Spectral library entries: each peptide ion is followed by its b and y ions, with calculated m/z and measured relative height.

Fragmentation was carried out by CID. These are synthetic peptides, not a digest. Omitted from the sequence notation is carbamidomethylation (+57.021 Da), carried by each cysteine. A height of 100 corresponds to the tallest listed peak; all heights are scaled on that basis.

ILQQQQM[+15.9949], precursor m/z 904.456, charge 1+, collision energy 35
294.112 10 "y2",
355.234 8 "b3",
422.170 22 "y3",
483.293 18 "b4",
550.229 32 "y4",
611.351 82 "b5",
678.288 55 "y5",
739.410 100 "b6",
791.372 8 "y6"

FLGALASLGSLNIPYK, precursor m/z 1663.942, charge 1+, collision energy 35
634.356 10 "y5",
747.440 7 "y6",
834.472 7 "y7",
891.493 43 "y8",
917.509 3 "b10",
1004.578 24 "y9",
1091.609 18 "y10",
1144.636 23 "b12",
1162.647 13 "y11",
1257.720 100 "b13",
1275.731 13 "y12",
1346.768 5 "y13",
1403.789 16 "y14",
1517.836 4 "b15"

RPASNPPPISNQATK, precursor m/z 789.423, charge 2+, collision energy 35
248.160 10 "y2",
254.161 6 "b2",
319.198 11 "y3",
325.198 3 "b3",
360.693 1 "b7^2",
409.219 5 "b8^2",
412.230 7 "b4",
429.738 4 "y8^2",
447.256 4 "y4",
465.761 6 "b9^2",
509.277 16 "b10^2",
526.273 100 "b5",
561.299 18 "y5",
566.299 8 "b11^2",
583.812 2 "y11^2",
623.326 27 "b6",
627.328 2 "y12^2",
630.328 37 "b12^2",
648.331 36 "y6",
662.846 3 "y13^2",
665.847 37 "b13^2",
711.373 2 "y14^2",
716.371 40 "b14^2",
720.379 12 "b7",
761.415 4 "y7",
817.432 1 "b8",
858.468 14 "y8",
930.516 78 "b9",
955.521 22 "y9",
1017.548 29 "b10",
1052.573 93 "y10",
1131.591 22 "b11",
1166.616 5 "y11",
1253.648 5 "y12",
1259.649 21 "b12",
1324.686 10 "y13",
1330.686 39 "b13",
1421.738 12 "y14",
1431.734 18 "b14"

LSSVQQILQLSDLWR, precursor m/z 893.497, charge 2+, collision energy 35
361.198 16 "y2",
459.246 6 "y7^2",
474.282 26 "y3",
515.282 23 "b5",
515.788 3 "y8^2",
572.330 13 "y9^2",
589.309 87 "y4",
636.359 3 "y10^2",
643.341 19 "b6",
676.341 100 "y5",
700.388 16 "y11^2",
749.922 26 "y12^2",
756.425 52 "b7",
789.425 97 "y6",
793.438 23 "y13^2",
836.954 32 "y14^2",
869.509 87 "b8",
917.484 71 "y7",
997.568 45 "b9",
1030.568 87 "y8",
1110.652 48 "b10",
1143.652 29 "y9",
1197.684 48 "b11",
1271.711 35 "y10",
1312.711 16 "b12",
1399.769 23 "y11",
1425.795 23 "b13",
1611.874 16 "b14"

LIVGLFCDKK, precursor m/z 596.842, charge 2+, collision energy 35
227.175 19 "b2",
275.208 16 "y2",
326.244 3 "b3",
383.265 7 "b4",
390.235 2 "y3",
405.713 2 "y6^2",
434.223 7 "y7^2",
483.758 100 "y8^2",
496.349 5 "b5",
540.299 14 "y9^2",
550.265 9 "y4",
643.418 3 "b6",
697.334 28 "y5",
803.448 2 "b7",
810.418 10 "y6",
867.439 56 "y7",
918.475 21 "b8",
966.508 69 "y8",
1046.570 5 "b9"